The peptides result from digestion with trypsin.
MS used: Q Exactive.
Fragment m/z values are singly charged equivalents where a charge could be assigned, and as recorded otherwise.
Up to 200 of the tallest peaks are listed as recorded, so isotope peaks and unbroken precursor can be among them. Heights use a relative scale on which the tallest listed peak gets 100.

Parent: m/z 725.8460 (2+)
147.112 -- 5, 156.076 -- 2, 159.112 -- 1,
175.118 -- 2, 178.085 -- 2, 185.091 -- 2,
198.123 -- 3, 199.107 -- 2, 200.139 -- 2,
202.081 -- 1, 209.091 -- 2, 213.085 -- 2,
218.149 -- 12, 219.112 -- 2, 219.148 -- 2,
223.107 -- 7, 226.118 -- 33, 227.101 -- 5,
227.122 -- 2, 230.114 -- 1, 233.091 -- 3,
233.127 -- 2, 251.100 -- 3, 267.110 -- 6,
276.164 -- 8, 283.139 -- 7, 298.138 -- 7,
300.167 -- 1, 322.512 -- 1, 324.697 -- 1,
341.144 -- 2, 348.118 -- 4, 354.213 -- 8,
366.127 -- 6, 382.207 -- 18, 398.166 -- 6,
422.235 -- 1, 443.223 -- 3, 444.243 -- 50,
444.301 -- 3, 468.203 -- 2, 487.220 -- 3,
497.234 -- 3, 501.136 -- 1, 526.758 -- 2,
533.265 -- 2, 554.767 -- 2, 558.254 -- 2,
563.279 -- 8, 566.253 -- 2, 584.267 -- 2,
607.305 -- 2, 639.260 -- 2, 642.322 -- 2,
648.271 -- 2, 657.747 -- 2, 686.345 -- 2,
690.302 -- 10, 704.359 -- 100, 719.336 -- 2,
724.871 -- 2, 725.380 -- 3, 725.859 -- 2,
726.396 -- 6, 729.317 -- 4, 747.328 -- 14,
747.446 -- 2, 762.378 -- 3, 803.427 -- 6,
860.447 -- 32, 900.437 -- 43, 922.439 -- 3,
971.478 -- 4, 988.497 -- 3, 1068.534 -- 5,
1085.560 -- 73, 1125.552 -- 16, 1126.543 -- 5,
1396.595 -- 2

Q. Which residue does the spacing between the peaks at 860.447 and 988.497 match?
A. Delta = 128.050; match: glutamine (Q) (residue mass 128.059).

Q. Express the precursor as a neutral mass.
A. Take the m/z, subtract 1.00728, multiply what remains by 2, and you get 1449.677 Da.

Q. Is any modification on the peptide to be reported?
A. Negative.

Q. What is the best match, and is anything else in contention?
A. YSDPQGVPYPEAK
P(correct): 0.99

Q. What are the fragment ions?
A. y1 = 147.112; y2 = 218.149; y4 = 444.243; y5 = 607.305; y6 = 704.359; y7 = 803.427; y8 = 860.447; y9 = 988.497; y10 = 1085.560; b2 = 251.100; b3 = 366.127; b7 = 747.328; y2-H2O = 200.139; y6-H2O = 686.345; y9-NH3 = 971.478; y10-NH3 = 1068.534; b2-H2O = 233.091; b3-H2O = 348.118; b7-H2O = 729.317; a2 = 223.107; a7 = 719.336; internal DP-CO = 185.091; internal PQ-CO = 198.123; internal PE-CO = 199.107; internal PE-H2O = 209.091; internal DP = 213.085; internal PQ = 226.118; internal PE = 227.101; internal PQG = 283.139; internal PEA = 298.138; internal DPQ = 341.144; internal PQGV = 382.207; internal DPQG = 398.166; internal PYPE = 487.220; internal PYPEA = 558.254; internal PQGVPY = 642.322; internal PQ isotope = 227.122

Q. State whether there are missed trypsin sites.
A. None present.